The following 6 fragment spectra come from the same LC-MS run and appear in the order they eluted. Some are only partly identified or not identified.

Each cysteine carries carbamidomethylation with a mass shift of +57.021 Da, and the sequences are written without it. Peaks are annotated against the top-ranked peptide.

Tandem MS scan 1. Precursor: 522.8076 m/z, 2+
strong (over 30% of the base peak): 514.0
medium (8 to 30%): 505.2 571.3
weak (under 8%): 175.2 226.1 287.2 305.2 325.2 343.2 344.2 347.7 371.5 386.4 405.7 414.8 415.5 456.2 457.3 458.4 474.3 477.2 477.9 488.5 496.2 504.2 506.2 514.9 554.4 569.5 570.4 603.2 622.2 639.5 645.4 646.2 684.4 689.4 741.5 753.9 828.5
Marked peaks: 287.2 (y2 +K[Label:13C(6)]K[Label:13C(6)]), 344.2 (y3 +G), 457.3 (y4 +L), 571.3 (y5 +N), 684.4 (y6 +L), 741.5 (y7 +G), 828.5 (y8 +S), 414.8 (y8^2+), 458.4 (y9^2+ +S), 474.3 (b5), 554.4 (y5-17), 456.2 (b5-18), 514.0 (p-18^2+)
Interpretation: ESSGLNLGK[Label:13C(6)]K[Label:13C(6)]
How sure: secure, 99%
Modifications: a heavy SILAC label on K9 and a heavy SILAC label on K10; Mass error: -0.7 ppm; Bond coverage: 8 of 9; From protein: Myozenin-1 (Myoz1, Q9JK37); Protein positions: 28-37; Residues the ladder does not order: none

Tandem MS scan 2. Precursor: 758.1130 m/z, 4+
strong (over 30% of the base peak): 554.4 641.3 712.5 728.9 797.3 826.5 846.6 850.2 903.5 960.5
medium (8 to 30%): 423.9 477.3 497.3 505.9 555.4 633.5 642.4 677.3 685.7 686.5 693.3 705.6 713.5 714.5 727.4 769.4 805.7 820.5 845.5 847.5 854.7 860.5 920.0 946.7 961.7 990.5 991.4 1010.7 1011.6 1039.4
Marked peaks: 497.3 (y5), 554.4 (y6 +G), 641.3 (y7 +S), 712.5 (y8 +A), 769.4 (y9 +G), 477.3 (y11^2+ +PS), 505.9 (y12^2+ +G), 920.0 (y21^2+), 946.7 (b20^2+), 1039.4 (b22^2+ +QG), 826.5 (b27^3+), 797.3 (b17^2+ or b26^3+), 1010.7 (y12 or b21^2+), 713.5 (y8 M+1)
Interpretation: GHRGFSGLQGPPGSP[Oxidation]GSP[Oxidation]GEQGPSGASGPAGPR
How sure: outside chance, 20%
Other contenders: GHRGFSGLQGPP[Oxidation]GSPGSP[Oxidation]GEQGPSGASGPAGPR [outside chance, 10%]; GHRGFSGLQGPP[Oxidation]GSP[Oxidation]GSPGEQGPSGASGPAGPR [outside chance, 5%]; something else [favoured, 65%]
The site of the modification is ambiguous.

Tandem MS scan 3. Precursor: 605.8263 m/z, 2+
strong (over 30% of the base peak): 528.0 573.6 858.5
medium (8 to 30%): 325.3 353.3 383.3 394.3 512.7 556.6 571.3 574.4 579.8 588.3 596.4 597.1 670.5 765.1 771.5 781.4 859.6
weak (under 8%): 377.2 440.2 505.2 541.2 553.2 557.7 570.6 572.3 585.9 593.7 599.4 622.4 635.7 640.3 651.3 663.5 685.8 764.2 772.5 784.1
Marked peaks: 383.3 (y3 +TEK[Label:13C(6)]), 571.3 (y5 +GM), 670.5 (y6 +V), 771.5 (y7 +T), 858.5 (y8 +S), 528.0 (y10^2+ +PV), 556.6 (y11^2+ +G), 353.3 (b4), 440.2 (b5 +S), 541.2 (b6 +T), 640.3 (b7 +V), 553.2 (y5-18), 622.4 (b7-18), 325.3 (a4), 597.1 (p-18^2+), 572.3 (y5 M+1), 772.5 (y7 M+1), 859.6 (y8 M+1)
Interpretation: VGPVSTVGMTEK[Label:13C(6)]
How sure: secure, 99%
Modifications: a heavy SILAC label on K12; Mass error: +0.8 ppm; Bond coverage: 7 of 11; Residues the ladder does not order: P3-V4, G8-M9, T10-K12

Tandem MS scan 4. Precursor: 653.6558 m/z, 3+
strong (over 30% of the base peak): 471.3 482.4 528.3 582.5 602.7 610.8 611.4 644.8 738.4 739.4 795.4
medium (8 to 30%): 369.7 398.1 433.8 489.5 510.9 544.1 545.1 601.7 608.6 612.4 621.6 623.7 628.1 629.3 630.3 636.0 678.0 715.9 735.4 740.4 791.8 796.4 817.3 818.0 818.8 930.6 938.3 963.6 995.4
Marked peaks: none
Interpretation: no peptide assigned

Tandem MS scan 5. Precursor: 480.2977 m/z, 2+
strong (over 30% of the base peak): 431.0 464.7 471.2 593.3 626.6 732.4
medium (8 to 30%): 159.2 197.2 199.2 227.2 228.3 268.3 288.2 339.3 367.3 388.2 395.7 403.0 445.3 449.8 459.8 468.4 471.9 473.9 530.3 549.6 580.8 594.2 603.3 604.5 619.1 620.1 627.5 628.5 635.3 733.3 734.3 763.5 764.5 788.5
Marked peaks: 763.5 (y7), 431.0 (y8^2+ +P), 197.2 (b2 +VP), 268.3 (b3 +A), 339.3 (a4), 367.3 (y3 or b4), 593.3 (y5 or b6), 471.2 (p-18^2+), 764.5 (y7 M+1)
Interpretation: VPAVPETLK[Label:13C(6)]
How sure: secure, 99%
Modifications: a heavy SILAC label on K9; Mass error: +1.4 ppm; Bond coverage: 3 of 8; From protein: Large ribosomal subunit protein uL30 (Rpl7, P14148); Protein positions: 33-41; Residues the ladder does not order: V4-K9

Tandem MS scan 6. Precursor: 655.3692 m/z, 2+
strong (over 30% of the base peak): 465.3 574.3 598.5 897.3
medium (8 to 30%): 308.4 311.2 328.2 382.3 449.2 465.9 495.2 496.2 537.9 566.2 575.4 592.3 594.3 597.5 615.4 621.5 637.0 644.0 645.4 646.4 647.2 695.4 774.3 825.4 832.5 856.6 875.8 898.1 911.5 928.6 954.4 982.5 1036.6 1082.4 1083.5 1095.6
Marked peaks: 311.2 (y3 +ASK[Label:13C(6)]), 382.3 (y4 +A), 495.2 (y5 +I), 695.4 (y7 +EA), 911.5 (y9 +SE), 982.5 (y10 +A), 1095.6 (y11 +L), 328.2 (b3 +TLL), 615.4 (b6 +ASE), 928.6 (b9 +EAI), 646.4 (p-18^2+)
Interpretation: TLLASEEAIAASK[Label:13C(6)]
How sure: secure, 99%
Modifications: a heavy SILAC label on K13; Mass error: +0.5 ppm; Bond coverage: 7 of 12; From protein: Myomesin-1 (Myom1, Q62234); Protein positions: 181-193; Residues the ladder does not order: T1-L2, S5-E6, E7-A8, A11-K13

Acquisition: The sample was sourced from Mus musculus. Conditions of this sample: treatment: pulsed SILAC heavy lysine diet. Protein digestion was performed with trypsin. How were the ions fragmented? By CID. The fragment scans are low resolution (about ±0.5 m/z).